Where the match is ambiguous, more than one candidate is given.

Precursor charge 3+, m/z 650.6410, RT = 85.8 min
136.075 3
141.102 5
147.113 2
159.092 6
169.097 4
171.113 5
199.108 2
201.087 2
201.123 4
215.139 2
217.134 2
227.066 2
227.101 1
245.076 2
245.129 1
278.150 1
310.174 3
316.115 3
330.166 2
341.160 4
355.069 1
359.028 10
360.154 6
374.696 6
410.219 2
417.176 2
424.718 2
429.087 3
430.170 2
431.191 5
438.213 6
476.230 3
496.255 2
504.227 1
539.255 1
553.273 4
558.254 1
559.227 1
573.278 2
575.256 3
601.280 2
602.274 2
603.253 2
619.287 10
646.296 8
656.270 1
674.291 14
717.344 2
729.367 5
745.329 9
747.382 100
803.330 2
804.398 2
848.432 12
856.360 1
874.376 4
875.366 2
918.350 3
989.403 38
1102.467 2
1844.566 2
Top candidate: APFDGWAEDITPPGWYK 99%
Calculated monoisotopic mass: 1948.8996 Da
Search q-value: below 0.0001
From protein: Bilirubin oxidase (SMACR_07604, A0A8S9A408)
Position in protein: 127-143
Species: Sordaria macrospora
Order not fixed by the main ion series: A1-P2, F3-D4, G5-W6
Interpreted peaks: 747.382: y6; 989.403: b9; 674.291: b6; 848.432: y7; 745.329: b7; 646.296: a6; 360.154: PFD internal; 159.092: imm W; 438.213: PPGW internal; 171.113: TP-CO internal; 141.102: a2; 431.191: b4; 341.160: PGW internal; 553.273: y4; 169.097: b2; 874.376: b8; 310.174: y2; 136.075: imm Y; 316.115: AED internal; 245.076: ED internal; 201.087: AE internal; 215.139: IT internal; 217.134: PF-CO internal; 601.280: PPGWY internal; 496.255: y3; 430.170: DGWA internal; 330.166: DIT internal; 147.113: y1; 199.108: TP internal; 424.718: y7^2; 227.066: ED-H2O internal; 417.176: PFDG internal; 603.253: PFDGW internal; 504.227: PGWY internal; 856.360: b8-H2O; 245.129: PF internal

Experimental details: Sample organism: Sordaria macrospora. The peptides result from digestion with trypsin.